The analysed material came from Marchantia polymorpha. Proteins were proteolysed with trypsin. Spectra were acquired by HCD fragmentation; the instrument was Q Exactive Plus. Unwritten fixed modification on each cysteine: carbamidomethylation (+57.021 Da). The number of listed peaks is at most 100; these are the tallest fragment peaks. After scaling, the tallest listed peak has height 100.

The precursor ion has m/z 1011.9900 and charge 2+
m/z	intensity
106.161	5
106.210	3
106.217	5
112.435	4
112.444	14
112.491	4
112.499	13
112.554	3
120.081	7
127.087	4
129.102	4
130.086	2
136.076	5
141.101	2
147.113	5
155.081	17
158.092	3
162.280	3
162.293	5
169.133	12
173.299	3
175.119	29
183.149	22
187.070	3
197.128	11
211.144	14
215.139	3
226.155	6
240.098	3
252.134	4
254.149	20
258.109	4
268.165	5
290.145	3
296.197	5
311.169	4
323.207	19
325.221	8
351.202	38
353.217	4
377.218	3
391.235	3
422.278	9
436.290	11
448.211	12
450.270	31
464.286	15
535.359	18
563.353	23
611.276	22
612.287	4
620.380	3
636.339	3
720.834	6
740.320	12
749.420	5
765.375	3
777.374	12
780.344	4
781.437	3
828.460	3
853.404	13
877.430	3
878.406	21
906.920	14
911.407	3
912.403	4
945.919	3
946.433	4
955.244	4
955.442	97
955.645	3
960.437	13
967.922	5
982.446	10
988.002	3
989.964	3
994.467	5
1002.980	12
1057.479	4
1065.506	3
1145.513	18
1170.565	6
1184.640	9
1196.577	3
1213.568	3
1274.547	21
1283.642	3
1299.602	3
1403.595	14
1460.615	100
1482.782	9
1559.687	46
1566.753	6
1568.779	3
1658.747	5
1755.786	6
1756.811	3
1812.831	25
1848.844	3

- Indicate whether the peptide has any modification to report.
  No.

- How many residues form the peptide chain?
  Its length is 18 residues.

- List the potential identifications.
  LPGPVVGEEYELEYGTDR (very high)

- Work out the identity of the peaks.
  * 175.119 = y1
* 290.145 = y2
* 448.211 = y4
* 611.276 = y5
* 740.320 = y6
* 853.404 = y7
* 982.446 = y8
* 1145.513 = y9
* 1274.547 = y10
* 1403.595 = y11
* 1460.615 = y12
* 1559.687 = y13
* 780.344 = y13++
* 1658.747 = y14
* 878.406 = y15++
* 1812.831 = y16
* 906.920 = y16++
* 955.442 = y17++
* 211.144 = b2
* 268.165 = b3
* 464.286 = b5
* 563.353 = b6
* 620.380 = b7
* 749.420 = b8
* 1170.565 = b11
* 1283.642 = b12
* 1848.844 = b17
* 158.092 = y1-NH3
* 946.433 = y17-H2O++
* 183.149 = a2
* 436.290 = a5
* 535.359 = a6
* 1002.980 = precursor-H2O++
* 127.087 = PG-CO internal
* 155.081 = PG internal
* 169.133 = PV-CO internal
* 187.070 = GE internal
* 197.128 = PV internal
* 252.134 = PGP internal
* 254.149 = GPV internal
* 296.197 = PVV internal
* 351.202 = PGPV internal
* 353.217 = GPVV internal
* 450.270 = PGPVV internal
* 136.076 = immonium Y